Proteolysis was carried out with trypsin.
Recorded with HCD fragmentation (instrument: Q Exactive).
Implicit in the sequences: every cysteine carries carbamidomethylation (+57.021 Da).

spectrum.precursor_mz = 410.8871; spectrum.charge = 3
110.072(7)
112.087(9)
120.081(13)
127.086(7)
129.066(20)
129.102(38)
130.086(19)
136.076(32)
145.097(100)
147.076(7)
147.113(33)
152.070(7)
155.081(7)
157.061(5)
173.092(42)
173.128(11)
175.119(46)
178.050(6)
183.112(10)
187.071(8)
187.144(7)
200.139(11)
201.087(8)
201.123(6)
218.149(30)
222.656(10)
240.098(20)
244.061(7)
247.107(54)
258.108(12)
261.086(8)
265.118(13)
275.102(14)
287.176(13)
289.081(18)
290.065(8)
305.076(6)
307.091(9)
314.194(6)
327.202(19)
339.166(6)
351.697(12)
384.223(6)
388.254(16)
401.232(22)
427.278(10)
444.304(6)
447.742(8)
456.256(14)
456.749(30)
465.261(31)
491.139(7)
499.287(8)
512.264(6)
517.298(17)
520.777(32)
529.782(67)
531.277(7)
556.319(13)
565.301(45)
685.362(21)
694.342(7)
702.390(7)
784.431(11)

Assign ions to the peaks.
175.12 -> y(1) +R, 444.30 -> y(3) +LR, 222.66 -> y(3)(2+), 287.18 -> y(4)(2+) +E, 702.39 -> y(5) +E, 351.70 -> y(5)(2+), 401.23 -> y(6)(2+) +V, 465.26 -> y(7)(2+) +Q, 529.78 -> y(8)(2+) +E, 565.30 -> y(9)(2+) +A, 173.09 -> b(2) +TA, 314.19 -> y(2)-NH3, 427.28 -> y(3)-NH3, 556.32 -> y(4)-NH3, 685.36 -> y(5)-NH3, 784.43 -> y(6)-NH3, 456.26 -> y(7)-H2O(2+), 456.75 -> y(7)-NH3(2+), 520.78 -> y(8)-H2O(2+), 155.08 -> b(2)-H2O, 145.10 -> a(2), 201.09 -> int(AE), 240.10 -> int(EQ-H2O), 258.11 -> int(EQ), 112.09 -> R-NH3 immonium

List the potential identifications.
TAEQVEELRR
Probability: 99%
Not ruled out: none found

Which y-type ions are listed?
y1, y3, y4, y5, y6, y7, y8 and y9.